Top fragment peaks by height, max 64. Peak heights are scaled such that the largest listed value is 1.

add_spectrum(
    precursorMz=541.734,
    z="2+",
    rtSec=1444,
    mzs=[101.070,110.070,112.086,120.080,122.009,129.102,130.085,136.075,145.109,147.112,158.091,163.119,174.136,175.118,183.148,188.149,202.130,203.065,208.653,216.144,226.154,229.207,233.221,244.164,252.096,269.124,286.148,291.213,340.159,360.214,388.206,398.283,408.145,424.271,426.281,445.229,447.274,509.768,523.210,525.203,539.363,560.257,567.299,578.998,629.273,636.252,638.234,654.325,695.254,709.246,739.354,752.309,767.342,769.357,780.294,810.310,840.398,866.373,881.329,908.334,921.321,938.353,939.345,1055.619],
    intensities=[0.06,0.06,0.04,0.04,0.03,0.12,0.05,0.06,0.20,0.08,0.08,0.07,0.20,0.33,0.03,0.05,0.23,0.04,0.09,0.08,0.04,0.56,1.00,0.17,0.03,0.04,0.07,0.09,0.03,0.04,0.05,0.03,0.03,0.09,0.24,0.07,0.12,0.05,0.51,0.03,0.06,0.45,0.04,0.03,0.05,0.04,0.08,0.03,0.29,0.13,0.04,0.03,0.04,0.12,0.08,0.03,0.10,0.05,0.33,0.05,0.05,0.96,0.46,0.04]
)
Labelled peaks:
523.210,y4
560.257,b4
881.329,y7
175.118,y1
695.254,y6
202.130,b1
145.109,whole tag
174.136,a1
709.246,b5
158.091,y1-NH3
780.294,b6
638.234,y5
445.229,b3
286.148,y2-NH3
101.070,Imm-Q
388.206,b2
908.334,b7
112.086,Imm-R-NH3
360.214,a2
Candidate sequences: {"(+144.10)-GWGDC(+45.99)AQR": "99%"}
Modifications: an iTRAQ 4-plex tag on the N-terminus and methylthio (MMTS) blocking on C5
Chemical formula: C41[13C]3H67N14[15N]O13S2
Calculated monoisotopic mass: 1081.4555 Da
Intensity explained: 37%
Backbone bonds with an ion: 7 of 7

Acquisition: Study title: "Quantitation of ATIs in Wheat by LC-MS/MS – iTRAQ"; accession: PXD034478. The study covers Triticum aestivum and Triticum turgidum subsp. durum. Amylase/trypsin inhibitors (ATIs) were silenced in common wheat (Bobwhite, by RNAi) and durum wheat (Svevo, by CRISPR-Cas9 editing), and controls and silenced lines were compared by several LC-MS/MS quantitation approaches. In this iTRAQ dataset each durum or common wheat repetition combined the control cultivar (two channels) and one silenced line (two channels) in a 4-plex, fractionated into 12 high-pH fractions. The sample: material: wholemeal flour (grain); extract: total extractable protein (50% 1-propanol, Tris-HCl, DTT), tryptic peptides; itraq mix: control cultivar (114, 116) and ATI-silenced line (115, 117). Enzyme used for proteolysis: trypsin. The data come from Q Exactive HF.